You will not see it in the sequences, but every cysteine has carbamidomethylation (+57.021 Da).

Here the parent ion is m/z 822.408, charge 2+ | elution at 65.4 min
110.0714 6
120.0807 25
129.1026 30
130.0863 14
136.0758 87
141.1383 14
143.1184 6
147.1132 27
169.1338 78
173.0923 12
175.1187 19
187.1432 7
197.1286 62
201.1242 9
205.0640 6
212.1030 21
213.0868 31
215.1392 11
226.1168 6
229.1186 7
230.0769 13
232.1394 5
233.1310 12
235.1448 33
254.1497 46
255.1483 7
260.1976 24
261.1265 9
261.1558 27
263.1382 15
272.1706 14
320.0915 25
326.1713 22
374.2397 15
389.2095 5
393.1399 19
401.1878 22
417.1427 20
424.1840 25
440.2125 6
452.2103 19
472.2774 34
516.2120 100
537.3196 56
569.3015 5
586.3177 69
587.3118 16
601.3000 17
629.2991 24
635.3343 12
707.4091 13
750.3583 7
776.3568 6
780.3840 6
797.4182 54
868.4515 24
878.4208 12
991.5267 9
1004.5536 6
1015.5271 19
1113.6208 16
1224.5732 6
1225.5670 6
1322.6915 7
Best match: (ac)-VAGMDLFAPNPDINK [0.99]
Mods: acetylation on the N-terminus; Share of listed intensity explained: 39%; Backbone bonds with an ion: 9 of 14; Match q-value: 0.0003; Species: Phaeodactylum tricornutum
Identified fragments: 120.0807 -> immonium F, 129.1026 -> y1-H2O, 130.0863 -> y1-NH3, 147.1132 -> y1, 261.1558 -> y2, 326.1713 -> PDI internal, 374.2397 -> y3, 401.1878 -> b4, 424.1840 -> PNPD internal, 440.2125 -> NPDI internal, 516.2120 -> b5, 569.3015 -> y5-NH3, 586.3177 -> y5, 601.3000 -> a6, 629.2991 -> b6, 776.3568 -> b7, 780.3840 -> y7-NH3, 797.4182 -> y7, 868.4515 -> y8, 1015.5271 -> y9

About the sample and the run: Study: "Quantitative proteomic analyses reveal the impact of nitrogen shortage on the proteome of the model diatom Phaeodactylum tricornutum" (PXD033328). The sample was obtained from Phaeodactylum tricornutum. Recorded for this sample: strain: Pt1 CCMP2561; material: cells; time: 7 days. The peptides result from digestion with trypsin. Acquisition details: instrument Q Exactive HF, fragmentation HCD.